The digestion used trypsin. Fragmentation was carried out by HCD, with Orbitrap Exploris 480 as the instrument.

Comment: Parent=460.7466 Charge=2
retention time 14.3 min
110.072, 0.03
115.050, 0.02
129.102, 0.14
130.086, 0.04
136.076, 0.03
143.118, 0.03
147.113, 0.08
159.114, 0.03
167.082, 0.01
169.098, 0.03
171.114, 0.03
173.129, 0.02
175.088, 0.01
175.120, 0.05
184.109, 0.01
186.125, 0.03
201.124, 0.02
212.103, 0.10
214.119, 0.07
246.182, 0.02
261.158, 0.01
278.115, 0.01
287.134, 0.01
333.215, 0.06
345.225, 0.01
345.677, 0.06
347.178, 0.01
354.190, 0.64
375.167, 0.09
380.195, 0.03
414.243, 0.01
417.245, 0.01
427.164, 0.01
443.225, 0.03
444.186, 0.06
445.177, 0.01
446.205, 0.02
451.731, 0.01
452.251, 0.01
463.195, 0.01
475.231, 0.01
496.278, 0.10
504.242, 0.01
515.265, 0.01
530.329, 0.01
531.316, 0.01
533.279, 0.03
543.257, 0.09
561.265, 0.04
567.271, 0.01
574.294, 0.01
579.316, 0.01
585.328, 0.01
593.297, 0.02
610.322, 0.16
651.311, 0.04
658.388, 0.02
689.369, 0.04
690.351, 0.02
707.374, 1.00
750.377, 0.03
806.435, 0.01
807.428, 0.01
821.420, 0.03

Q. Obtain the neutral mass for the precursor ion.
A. Subtract 1.00728 from the m/z and multiply the result by 2: 919.479 Da.

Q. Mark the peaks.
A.
147.11 y1 +K
246.18 y2 +V
333.22 y3 +S
496.28 y4 +Y
610.32 y5 +N
707.37 y6 +P
354.19 y6²⁺
806.44 y7 +V
115.05 b2 +GG
214.12 b3 +V
129.10 y1-H2O
130.09 y1-NH3
593.30 y5-NH3
689.37 y6-H2O
690.35 y6-NH3
345.68 y6-NH3²⁺
186.13 a3
184.11 PN-CO internal
212.10 PN internal
278.12 NY internal
375.17 PNY internal
561.27 PNYSV internal
136.08 immonium Y

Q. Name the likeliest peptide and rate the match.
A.
1) GGVPNYSVK (confidence 99%)

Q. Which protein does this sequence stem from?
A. CBS domain-containing protein (MMP1016, Q6LYH5, Methanococcus maripaludis), residues 315 to 323.